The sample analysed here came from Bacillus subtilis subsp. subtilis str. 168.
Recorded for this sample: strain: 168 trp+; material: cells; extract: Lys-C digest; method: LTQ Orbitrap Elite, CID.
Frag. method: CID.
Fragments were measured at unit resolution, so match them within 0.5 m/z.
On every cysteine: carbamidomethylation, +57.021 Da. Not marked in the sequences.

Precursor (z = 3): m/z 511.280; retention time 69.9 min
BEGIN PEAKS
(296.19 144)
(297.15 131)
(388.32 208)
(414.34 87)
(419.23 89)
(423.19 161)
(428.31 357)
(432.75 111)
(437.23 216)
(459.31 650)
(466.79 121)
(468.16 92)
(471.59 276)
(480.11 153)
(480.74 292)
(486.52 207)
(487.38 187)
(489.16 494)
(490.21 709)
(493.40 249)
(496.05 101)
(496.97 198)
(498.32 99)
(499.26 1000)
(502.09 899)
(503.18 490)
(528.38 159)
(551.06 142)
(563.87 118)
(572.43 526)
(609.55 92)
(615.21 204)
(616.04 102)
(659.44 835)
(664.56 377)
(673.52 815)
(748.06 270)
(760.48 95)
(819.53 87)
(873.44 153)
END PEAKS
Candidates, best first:
* GEGARGMTLSIALAGK - 99%
Formula: C64H114N20O21S
Theoretical neutral mass: 1530.8188 Da
Intensity explained: 39%
Cleavages seen: 7 of 15
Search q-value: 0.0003
Species: Bacillus subtilis
Matched peaks:
BEGIN PEAKS
(296.19 144) ?
(297.15 131) ?
(388.32 208) y4
(414.34 87) ?
(419.23 89) ?
(423.19 161) ?
(428.31 357) b9-H2O^2 or y9-H2O^2
(432.75 111) ?
(437.23 216) b9^2 or y9^2
(459.31 650) y5
(466.79 121) ?
(468.16 92) ?
(471.59 276) ?
(480.11 153) ?
(480.74 292) b10^2
(486.52 207) ?
(487.38 187) ?
(489.16 494) ?
(490.21 709) ?
(493.40 249) ?
(496.05 101) ?
(496.97 198) ?
(498.32 99) ?
(499.26 1000) ?
(502.09 899) ?
(503.18 490) ?
(528.38 159) b6 or b11-H2O^2
(551.06 142) ?
(563.87 118) b12-H2O^2
(572.43 526) y6
(609.55 92) y12^2
(615.21 204) ?
(616.04 102) ?
(659.44 835) y7
(664.56 377) ?
(673.52 815) y14^2
(748.06 270) ?
(760.48 95) b8
(819.53 87) ?
(873.44 153) b9
END PEAKS